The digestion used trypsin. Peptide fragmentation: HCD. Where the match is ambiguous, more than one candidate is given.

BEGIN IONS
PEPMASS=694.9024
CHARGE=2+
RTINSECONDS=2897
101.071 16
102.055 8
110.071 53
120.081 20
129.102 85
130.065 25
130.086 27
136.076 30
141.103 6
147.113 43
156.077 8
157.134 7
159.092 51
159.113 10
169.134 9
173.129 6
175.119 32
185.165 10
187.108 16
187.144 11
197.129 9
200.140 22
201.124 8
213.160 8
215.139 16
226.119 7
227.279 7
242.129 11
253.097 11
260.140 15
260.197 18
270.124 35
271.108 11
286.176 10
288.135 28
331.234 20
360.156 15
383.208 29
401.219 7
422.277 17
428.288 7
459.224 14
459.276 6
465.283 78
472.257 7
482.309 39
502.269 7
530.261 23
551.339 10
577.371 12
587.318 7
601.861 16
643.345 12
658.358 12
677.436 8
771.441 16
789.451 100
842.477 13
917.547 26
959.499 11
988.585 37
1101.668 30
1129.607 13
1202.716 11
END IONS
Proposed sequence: WTLAKPDFVALK, probability 0.99
Theoretical neutral mass: 1387.7864 Da
Mass error: +2.8 ppm
Backbone bonds with an ion: 10 of 11
Measured neutral mass: 1387.790 Da
Order taken from the database: P6-D7
Assignments:
  120.08 immonium F
  129.10 y1-H2O
  130.09 y1-NH3
  147.11 y1
  159.09 immonium W
  187.14 internal TL-CO
  197.13 internal TL-H2O
  200.14 internal AK
  215.14 internal TL
  260.14 a2
  260.20 y2
  270.12 b2-H2O
  286.18 internal TLA
  288.14 b2
  331.23 y3
  360.16 internal PDF
  383.21 b3-H2O
  401.22 b3
  459.22 internal PDFV
  459.28 y8²⁺
  472.26 b4
  530.26 internal PDFVA
  551.34 y10²⁺
  577.37 y5
  601.86 y11²⁺
  643.35 internal PDFVAL
  771.44 y7-H2O
  789.45 y7
  917.55 y8
  959.50 b8
  988.59 y9
  1101.67 y10
  1129.61 b10
  1202.72 y11